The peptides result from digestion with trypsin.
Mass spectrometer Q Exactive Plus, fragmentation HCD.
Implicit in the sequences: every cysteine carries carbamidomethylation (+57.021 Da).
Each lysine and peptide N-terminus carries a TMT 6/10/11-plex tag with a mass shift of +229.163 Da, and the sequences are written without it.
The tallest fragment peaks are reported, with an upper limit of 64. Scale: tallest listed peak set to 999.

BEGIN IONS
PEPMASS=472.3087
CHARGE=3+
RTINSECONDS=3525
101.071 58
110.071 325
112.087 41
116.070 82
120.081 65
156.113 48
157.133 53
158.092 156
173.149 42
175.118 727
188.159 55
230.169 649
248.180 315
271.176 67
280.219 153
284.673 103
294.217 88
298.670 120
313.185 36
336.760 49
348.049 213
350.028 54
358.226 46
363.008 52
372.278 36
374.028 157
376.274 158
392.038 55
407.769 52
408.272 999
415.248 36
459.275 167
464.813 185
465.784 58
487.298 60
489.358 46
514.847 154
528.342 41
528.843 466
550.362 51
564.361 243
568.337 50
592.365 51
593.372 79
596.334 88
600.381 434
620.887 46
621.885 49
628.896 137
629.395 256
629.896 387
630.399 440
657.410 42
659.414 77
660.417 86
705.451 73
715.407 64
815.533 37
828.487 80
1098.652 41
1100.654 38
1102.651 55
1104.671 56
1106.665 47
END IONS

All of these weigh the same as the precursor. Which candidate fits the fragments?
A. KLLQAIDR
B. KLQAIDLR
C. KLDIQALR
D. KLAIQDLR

Answer: C (KLDIQALR). How many b and y ions match? 4 for A, 5 for B, 11 for C and 5 for D.

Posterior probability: 99%
Annotated peaks: imm(Q) 101.07 | imm(R-NH3) 112.09 | y_1-NH3+ 158.09 | y_1+ 175.12 | whole tag 230.17 | y_2-NH3+ 271.18 | b_1++ 294.22 | int IQA 313.19 | b_3++ 408.27 | b_4++ 464.81 | y_4+ 487.30 | b_5++ 528.84 | b_6++ 564.36 | y_5+ 600.38 | y_6+ 715.41 | b_3+ 815.53 | y_7+ 828.49